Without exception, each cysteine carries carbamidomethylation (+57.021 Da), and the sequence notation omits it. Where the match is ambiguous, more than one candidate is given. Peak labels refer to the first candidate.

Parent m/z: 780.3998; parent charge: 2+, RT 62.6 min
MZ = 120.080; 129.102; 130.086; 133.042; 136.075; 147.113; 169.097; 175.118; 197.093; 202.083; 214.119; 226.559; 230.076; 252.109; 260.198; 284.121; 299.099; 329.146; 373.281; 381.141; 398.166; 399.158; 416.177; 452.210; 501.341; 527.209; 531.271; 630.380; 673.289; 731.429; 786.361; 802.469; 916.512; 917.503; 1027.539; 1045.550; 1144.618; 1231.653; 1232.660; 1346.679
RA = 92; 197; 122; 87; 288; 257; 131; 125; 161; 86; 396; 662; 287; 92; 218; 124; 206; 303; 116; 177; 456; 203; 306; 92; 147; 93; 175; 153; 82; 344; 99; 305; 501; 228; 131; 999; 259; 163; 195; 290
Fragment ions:
m/z 147.113: y1 +K
m/z 260.198: y2 +L
m/z 373.281: y3 +I
m/z 501.341: y4 +Q
m/z 630.380: y5 +E
m/z 731.429: y6 +T
m/z 802.469: y7 +A
m/z 916.512: y8 +N
m/z 1045.550: y9 +E
m/z 1144.618: y10 +V
m/z 1231.653: y11 +S
m/z 1346.679: y12 +D
m/z 214.119: b2 +VN
m/z 329.146: b3 +D
m/z 416.177: b4 +S
m/z 129.102: y1-H2O
m/z 130.086: y1-NH3
m/z 1027.539: y9-H2O
m/z 197.093: b2-NH3
m/z 398.166: b4-H2O
m/z 202.083: int. ND-CO
m/z 230.076: int. ND
m/z 1232.660: y11 isotope
Best hit: VNDSVENATEQILK
P(correct): 0.99
Competing matches: nothing close
Mods: none; Molecular formula: C65H110N18O26; Theoretical neutral mass: 1558.7839 Da; Precursor mass error: +0.8 ppm; Intensity explained: 68%; Observed mass: 1558.785 Da; Cleavage: one end was not made by the enzyme; Order not fixed by the main ion series: V1-N2

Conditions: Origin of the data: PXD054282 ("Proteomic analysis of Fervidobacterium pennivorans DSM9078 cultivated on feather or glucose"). Source species: Fervidobacterium pennivorans DSM 9078. The sample: strain: DSM 9078; genome: CP003260. Proteins were cut into peptides with trypsin. MS used: Orbitrap Exploris 480.